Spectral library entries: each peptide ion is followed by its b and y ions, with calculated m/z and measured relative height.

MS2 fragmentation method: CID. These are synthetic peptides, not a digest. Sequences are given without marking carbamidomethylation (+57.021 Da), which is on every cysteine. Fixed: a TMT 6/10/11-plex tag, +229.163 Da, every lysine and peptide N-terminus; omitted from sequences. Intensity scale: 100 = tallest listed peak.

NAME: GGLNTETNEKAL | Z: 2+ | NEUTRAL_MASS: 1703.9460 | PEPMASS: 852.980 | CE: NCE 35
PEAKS
751.914 (100.0) (b10²⁺)
787.433 (77.0) (b11²⁺)
801.430 (42.0) (b6)
560.397 (27.0) (y3)
904.530 (27.0) (y6)
1145.564 (27.0) (b9)
571.340 (25.0) (b4)
1248.663 (20.0) (y9)
803.482 (19.0) (y5)
1134.620 (19.0) (y8)
1016.521 (16.0) (b8)
457.297 (15.0) (b3)
1033.573 (15.0) (y7)
689.440 (14.0) (y4)
902.478 (10.0) (b7)
672.388 (8.0) (b5)
1418.769 (7.0) (y11)
344.213 (6.0) (b2)
287.192 (3.0) (b1)
1361.747 (2.0) (y10)
1502.822 (2.0) (b10)

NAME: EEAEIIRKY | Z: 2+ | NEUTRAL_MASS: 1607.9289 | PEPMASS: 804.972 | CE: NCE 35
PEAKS
714.435 (100.0) (b8²⁺)
625.869 (89.6) (y8²⁺)
688.335 (82.8) (b4)
561.348 (75.9) (y7²⁺)
1121.688 (56.9) (y7)
921.608 (53.5) (y5)
488.255 (50.0) (b2)
539.339 (39.6) (y2)
1250.731 (29.3) (y8)
359.213 (27.6) (b1)
1070.604 (27.6) (b7)
559.292 (24.1) (b3)
914.503 (22.4) (b6)
695.440 (19.0) (y3)
1050.651 (19.0) (y6)
461.308 (15.5) (y5²⁺)
535.806 (8.6) (b7²⁺)
808.524 (6.9) (y4)
525.829 (3.4) (y6²⁺)

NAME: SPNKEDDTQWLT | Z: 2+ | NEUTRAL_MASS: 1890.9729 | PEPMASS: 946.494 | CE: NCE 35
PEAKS
886.965 (100.0) (b11²⁺)
830.423 (94.0) (b10²⁺)
737.383 (93.0) (b9²⁺)
622.830 (46.0) (b7²⁺)
565.316 (38.0) (b6²⁺)
878.389 (13.0) (y7)
1129.625 (11.0) (b6)
1244.652 (11.0) (b7)
673.354 (8.0) (b8²⁺)
1575.785 (6.0) (y11)
1473.759 (4.0) (b9)
317.202 (3.0) (b1)
1014.598 (3.0) (b5)
1345.700 (3.0) (b8)
885.556 (2.0) (b4)
788.396 (1.0) (y11²⁺)

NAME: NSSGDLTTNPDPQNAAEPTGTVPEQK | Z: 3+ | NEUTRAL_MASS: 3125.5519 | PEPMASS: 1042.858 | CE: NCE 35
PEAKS
730.430 (100.0) (y4)
1185.668 (68.0) (y9)
1119.548 (48.0) (b9)
1004.513 (42.0) (y17²⁺)
1005.505 (34.0) (b8)
593.337 (32.0) (y9²⁺)
898.473 (31.0) (y15²⁺)
1331.628 (19.0) (b11)
1941.899 (18.0) (b17)
1061.534 (15.0) (y18²⁺)
803.410 (14.0) (b6)
987.567 (12.0) (y7)
829.498 (11.0) (y5)
1314.710 (11.0) (y10)
904.457 (9.0) (b7)
1162.582 (8.0) (y20²⁺)
1385.747 (6.0) (y11)
1812.856 (6.0) (b16)
504.334 (5.0) (y2)
690.326 (5.0) (b5)
930.546 (5.0) (y6)
657.859 (4.0) (y10²⁺)
785.917 (4.0) (y13²⁺)
376.276 (3.0) (y1)
1112.058 (3.0) (y19²⁺)
1556.739 (3.0) (b13)
1741.819 (3.0) (b15)
365.718 (2.0) (y4²⁺)
693.377 (2.0) (y11²⁺)
728.896 (2.0) (y12²⁺)
955.987 (2.0) (y16²⁺)
1219.124 (2.0) (y21²⁺)
1670.782 (2.0) (b14)
518.277 (1.0) (b3)
575.299 (1.0) (b4)
633.377 (1.0) (y3)
1088.615 (1.0) (y8)
1305.148 (1.0) (y23²⁺)
1456.785 (1.0) (y12)

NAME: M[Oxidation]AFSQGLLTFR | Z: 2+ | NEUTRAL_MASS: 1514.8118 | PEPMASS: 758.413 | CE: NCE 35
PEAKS
1139.621 (100.0) (y10)
921.515 (67.0) (y8)
1068.584 (53.0) (y9)
980.507 (41.0) (b7)
377.206 (39.0) (b1)
1093.591 (37.0) (b8)
706.425 (34.0) (y6)
423.235 (27.0) (y3)
595.311 (26.0) (b3)
867.423 (25.0) (b6)
834.483 (24.0) (y7)
1194.639 (23.0) (b9)
810.402 (20.0) (b5)
536.319 (17.0) (y4)
448.243 (14.0) (b2)
322.187 (13.0) (y2)
649.403 (10.0) (y5)
682.343 (8.0) (b4)
1341.707 (8.0) (b10)
534.795 (1.0) (y9²⁺)